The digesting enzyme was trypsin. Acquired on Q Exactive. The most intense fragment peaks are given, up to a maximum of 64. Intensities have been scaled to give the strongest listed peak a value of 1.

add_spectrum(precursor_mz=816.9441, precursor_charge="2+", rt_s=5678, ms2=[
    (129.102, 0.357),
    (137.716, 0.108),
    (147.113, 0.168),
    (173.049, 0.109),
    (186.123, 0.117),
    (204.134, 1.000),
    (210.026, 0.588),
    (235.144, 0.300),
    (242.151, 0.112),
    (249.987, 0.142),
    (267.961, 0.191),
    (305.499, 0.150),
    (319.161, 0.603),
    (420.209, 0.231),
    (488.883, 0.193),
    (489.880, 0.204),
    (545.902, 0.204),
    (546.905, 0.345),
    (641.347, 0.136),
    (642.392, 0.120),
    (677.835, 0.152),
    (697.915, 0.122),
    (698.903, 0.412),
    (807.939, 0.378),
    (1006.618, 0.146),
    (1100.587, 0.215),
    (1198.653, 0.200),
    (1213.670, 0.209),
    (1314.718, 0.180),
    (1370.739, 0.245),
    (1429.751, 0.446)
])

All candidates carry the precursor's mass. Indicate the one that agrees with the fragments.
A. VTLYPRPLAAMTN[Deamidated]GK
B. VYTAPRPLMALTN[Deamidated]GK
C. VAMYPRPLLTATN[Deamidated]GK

VYTAPRPLMALTN[Deamidated]GK, labeled B. Matches among the b and y ions: 7 for A, 10 for B and 7 for C.

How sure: 0.99
Assigned peaks: y1-H2O = 129.102 | y1 = 147.113 | y2-H2O = 186.123 | y2 = 204.134 | a2 = 235.144 | y3 = 319.161 | y4 = 420.209 | prec-H2O++ = 807.939 | b10 = 1100.587 | y11 = 1198.653 | b11 = 1213.670 | b12 = 1314.718 | y13 = 1370.739 | b13 = 1429.751